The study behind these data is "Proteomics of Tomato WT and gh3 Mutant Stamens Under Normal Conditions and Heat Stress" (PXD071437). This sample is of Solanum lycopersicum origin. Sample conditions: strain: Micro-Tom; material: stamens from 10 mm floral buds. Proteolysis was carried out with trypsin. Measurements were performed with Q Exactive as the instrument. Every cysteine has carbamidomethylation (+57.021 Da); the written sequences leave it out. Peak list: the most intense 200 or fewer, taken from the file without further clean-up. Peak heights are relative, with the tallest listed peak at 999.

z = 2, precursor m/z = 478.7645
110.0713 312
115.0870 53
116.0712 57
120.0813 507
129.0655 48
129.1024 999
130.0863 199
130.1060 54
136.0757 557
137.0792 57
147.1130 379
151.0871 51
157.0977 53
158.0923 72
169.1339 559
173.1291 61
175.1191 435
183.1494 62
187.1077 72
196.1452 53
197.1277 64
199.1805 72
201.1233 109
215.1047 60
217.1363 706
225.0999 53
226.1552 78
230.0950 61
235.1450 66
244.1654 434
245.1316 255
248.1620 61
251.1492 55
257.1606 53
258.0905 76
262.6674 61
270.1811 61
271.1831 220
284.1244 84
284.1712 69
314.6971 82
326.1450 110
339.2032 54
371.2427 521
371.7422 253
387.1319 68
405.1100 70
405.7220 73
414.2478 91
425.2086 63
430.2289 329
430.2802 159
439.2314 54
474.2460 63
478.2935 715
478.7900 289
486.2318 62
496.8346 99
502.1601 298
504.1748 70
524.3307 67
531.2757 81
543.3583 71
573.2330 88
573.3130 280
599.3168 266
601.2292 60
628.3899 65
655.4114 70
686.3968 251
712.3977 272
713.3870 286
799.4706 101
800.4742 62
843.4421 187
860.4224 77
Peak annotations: 147.1130 y1 +K, 284.1712 y2 +H, 486.2318 y4 +DS, 599.3168 y5 +L, 712.3977 y6 +I, 843.4421 y7 +M, 245.1316 b2 +IM, 129.1024 y1-H2O, 130.0863 y1-NH3, 217.1363 a2, 110.0713 imm. H, 130.1060 y1-H2O 13C
Proposed peptides:
1. IMILDSHK (prob. 0.99)
PTMs: none
Elemental formula: C42H73N11O12S
Calculated monoisotopic mass: 955.5161 Da
Error: -1.7 ppm
Explained intensity: 29%
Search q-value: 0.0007
Protein: Proteasome subunit beta (LOC101249580, A0A3Q7I6A1)
Residues: 35-42
Organism: Solanum lycopersicum
Measured neutral mass: 955.514 Da